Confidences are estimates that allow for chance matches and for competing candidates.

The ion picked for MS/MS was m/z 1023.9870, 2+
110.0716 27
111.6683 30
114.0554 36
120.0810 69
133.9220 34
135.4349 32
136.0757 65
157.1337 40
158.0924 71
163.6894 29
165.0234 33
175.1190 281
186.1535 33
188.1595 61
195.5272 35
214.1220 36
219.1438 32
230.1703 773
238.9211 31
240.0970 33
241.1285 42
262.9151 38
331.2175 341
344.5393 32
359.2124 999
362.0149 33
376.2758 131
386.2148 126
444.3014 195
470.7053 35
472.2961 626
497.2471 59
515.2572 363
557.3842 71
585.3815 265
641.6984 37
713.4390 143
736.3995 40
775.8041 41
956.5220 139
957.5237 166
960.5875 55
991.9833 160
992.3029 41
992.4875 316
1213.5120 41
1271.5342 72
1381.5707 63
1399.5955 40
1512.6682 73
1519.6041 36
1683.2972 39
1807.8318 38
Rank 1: (+229.16)-ELIQGGEYFSDEQM(+15.99)R 0.90
Mods: a TMT 6/10/11-plex tag on the N-terminus and oxidation on M14
Monoisotopic mass: 2045.9567 Da
From protein: Coiled-coil domain-containing protein 97 (Ccdc97, Q9DBT3)
Organism: Mus musculus
Peak annotations:
| m/z | ion |
|---|---|
| 175.1190 | y1 +R |
| 359.2124 | b1 +(+229.16)-E |
| 472.2961 | b2 +L |
| 585.3815 | b3 +I |
| 713.4390 | b4 +Q |
| 956.5220 | b7 +GGE |
| 158.0924 | y1-NH3 |
| 386.2148 | y3-CH4SO |
| 515.2572 | y4-CH4SO |
| 1213.5120 | y10-CH4SO |
| 331.2175 | a1 |
| 444.3014 | a2 |
| 557.3842 | a3 |
| 991.9833 | parent-CH4SO²⁺ |
| 120.0810 | F immonium |
| 136.0757 | Y immonium |
| 230.1703 | whole tag |
| 957.5237 | b7 13C |
| 992.4875 | parent-CH4SO²⁺ 13C |

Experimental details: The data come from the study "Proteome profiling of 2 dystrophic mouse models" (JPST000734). The sample derives from Mus musculus. Experimental condition: strain: C57BL/6 background; material: tibialis anterior muscle; health: mixed: healthy and Duchenne muscular dystrophy models; time: 80 weeks of age; multiplexed genotypes: wild type, mdx, mdx52 (3 mice each); fraction: IEF fraction 14. The protein sample was treated with trypsin for digestion. The instrument in this experiment was Q Exactive; ions were fragmented by HCD.